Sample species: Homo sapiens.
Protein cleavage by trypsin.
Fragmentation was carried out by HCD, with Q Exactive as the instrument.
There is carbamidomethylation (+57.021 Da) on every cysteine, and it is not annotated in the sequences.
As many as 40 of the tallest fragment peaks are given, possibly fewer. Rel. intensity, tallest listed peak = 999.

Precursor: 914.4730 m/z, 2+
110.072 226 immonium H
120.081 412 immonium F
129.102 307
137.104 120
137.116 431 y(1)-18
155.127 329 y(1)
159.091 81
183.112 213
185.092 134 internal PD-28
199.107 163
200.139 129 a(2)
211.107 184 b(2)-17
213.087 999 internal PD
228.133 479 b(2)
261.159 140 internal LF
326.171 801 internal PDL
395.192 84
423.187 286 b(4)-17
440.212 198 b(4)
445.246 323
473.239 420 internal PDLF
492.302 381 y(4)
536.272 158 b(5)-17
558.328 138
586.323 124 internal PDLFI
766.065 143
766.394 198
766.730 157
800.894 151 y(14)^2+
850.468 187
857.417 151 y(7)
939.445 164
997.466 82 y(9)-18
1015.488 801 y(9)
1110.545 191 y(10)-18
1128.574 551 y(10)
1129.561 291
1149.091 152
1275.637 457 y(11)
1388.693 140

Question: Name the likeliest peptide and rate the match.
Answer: LNPDLFITGSYDHTVK[+8.0142]
ID confidence: 0.99

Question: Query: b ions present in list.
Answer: b2 and b4.

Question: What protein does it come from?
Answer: U3 small nucleolar RNA-associated protein 15 homolog (UTP15, Q8TED0), residues 175 to 190.

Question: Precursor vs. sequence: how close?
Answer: The error is +1.1 ppm relative to the theoretical m/z of 914.4720.